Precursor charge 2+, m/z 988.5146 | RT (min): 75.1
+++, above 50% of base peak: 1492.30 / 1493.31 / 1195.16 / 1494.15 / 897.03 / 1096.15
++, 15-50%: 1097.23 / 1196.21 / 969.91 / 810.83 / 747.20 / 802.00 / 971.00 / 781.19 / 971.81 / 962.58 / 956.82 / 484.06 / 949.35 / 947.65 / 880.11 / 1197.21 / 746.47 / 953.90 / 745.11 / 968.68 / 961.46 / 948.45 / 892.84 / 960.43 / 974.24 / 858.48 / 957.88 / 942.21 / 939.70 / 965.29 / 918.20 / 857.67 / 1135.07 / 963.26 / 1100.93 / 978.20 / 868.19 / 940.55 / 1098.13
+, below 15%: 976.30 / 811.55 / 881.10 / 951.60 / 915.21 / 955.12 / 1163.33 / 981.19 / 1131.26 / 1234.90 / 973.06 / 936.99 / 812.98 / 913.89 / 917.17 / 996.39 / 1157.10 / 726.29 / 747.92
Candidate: EIIQPTVVDPASFM(ox)VWK
Match confidence: 0.90
Other candidates: none found
PTMs: oxidation on M14 | Monoisotopic mass: 1975.0125 Da | Intensity explained: 35% | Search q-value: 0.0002 | Observed mass: 1975.015 Da | Order not fixed by the main ion series: E1-I3, P5-V7, P10-A11, S12-K17
Interpreted peaks:
1492.30: y(13)
1493.31: y(13)+i
1195.16: y(10)
1096.15: y(9)
1196.21: y(10)+i
810.83: y(14)²⁺
747.20: y(13)²⁺
781.19: b(7)
484.06: b(4)
880.11: b(8)
978.20: b(9)-NH3
881.10: b(8)+i
1163.33: b(11)
981.19: y(8)
812.98: y(6)

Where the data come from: The proteins were cleaved with trypsin. Frag. method: CID. Fragment tolerance: 0.5 m/z.